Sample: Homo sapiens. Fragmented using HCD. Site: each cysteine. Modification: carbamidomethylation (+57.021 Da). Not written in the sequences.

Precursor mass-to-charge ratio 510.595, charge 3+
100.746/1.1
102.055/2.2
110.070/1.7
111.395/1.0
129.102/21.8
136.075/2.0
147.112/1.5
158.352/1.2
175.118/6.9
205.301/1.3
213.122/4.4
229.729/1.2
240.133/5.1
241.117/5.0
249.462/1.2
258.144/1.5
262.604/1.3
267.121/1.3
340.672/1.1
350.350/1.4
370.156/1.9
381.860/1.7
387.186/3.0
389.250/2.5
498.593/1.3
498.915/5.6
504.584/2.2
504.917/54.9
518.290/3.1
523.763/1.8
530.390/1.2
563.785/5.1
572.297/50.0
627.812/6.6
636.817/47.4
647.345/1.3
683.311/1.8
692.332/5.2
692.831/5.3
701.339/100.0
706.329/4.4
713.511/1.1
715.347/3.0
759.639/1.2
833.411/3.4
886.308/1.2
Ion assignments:
ion	m/z
y11++	701.339
prec-NH3+++	504.917
y9++	572.297
y10++	636.817
y1+	175.118
b10++	627.812
y11-NH3++	692.831
y11-H2O++	692.332
b2-H2O+	240.133
y9-NH3++	563.785
b2-NH3+	241.117
y6+	833.411
y4+	518.290
b3+	387.186
y3+	389.250
imm. E	102.055
b3-NH3+	370.156
b2+	258.144
b6-NH3++	340.672
Likeliest peptide: KEEPGRWEELTR
Estimated probability: 99%
Modifications: none
Molecular formula: C66H104N20O22
Matched intensity: 82%
Cleavages seen: 8 of 11
Measured neutral mass: 1528.763 Da
Residues the ladder does not order: P4-R6, W7-E8